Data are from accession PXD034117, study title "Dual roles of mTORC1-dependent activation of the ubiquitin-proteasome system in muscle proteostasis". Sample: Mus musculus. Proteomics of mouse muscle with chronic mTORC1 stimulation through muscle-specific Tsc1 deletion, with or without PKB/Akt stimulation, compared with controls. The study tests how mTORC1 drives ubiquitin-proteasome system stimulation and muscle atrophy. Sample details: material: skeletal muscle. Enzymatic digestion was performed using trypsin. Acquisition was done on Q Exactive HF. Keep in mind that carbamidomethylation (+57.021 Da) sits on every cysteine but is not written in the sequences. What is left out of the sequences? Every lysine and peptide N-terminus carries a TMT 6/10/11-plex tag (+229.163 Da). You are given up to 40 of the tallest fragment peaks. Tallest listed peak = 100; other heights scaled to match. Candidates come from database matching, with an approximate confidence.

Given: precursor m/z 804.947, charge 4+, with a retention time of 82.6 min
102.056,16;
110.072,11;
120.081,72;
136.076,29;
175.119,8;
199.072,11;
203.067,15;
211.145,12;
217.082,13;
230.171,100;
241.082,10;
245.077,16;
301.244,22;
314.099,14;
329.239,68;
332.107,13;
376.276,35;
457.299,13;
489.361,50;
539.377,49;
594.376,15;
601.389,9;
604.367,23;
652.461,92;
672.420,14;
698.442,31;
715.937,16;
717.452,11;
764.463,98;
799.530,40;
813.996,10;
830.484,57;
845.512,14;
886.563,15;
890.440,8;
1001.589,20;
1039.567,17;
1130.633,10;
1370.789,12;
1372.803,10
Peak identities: {"102.06": "immonium E", "120.08": "immonium F", "199.07": "int. SE-H2O", "203.07": "int. SD", "211.15": "int. PL", "217.08": "int. SE", "230.17": "cleaved tag", "245.08": "int. DE", "301.24": "a1", "314.10": "int. SDE-H2O", "329.24": "b1", "332.11": "int. SDE", "376.28": "y1", "489.36": "y2", "539.38": "b3", "594.38": "y6(2+)", "601.39": "int. SGVK", "652.46": "b4", "672.42": "y8(2+)", "698.44": "int. PSGVK", "715.94": "y9(2+)", "764.46": "y10(2+)", "799.53": "b5", "814.00": "y11(2+)", "830.48": "y5", "886.56": "b6", "1001.59": "b7", "1130.63": "b8"}
Candidate: VPLLFSDEEDSEVPSGVKPEDLK
Match confidence: 99%
Could also be: nothing close
Formula: C136[13C]12H237N28[15N]3O47
Share of listed intensity explained: 85%
Bond coverage: 15 of 22
From protein: WASH complex subunit 2 (Washc2, Q6PGL7)
Location: 718-740
Taxon: Mus musculus
Precursor neutral mass: 3215.759 Da
Residues whose order the peaks leave open: P2-L3, E9-E12, G16-V17, P19-D21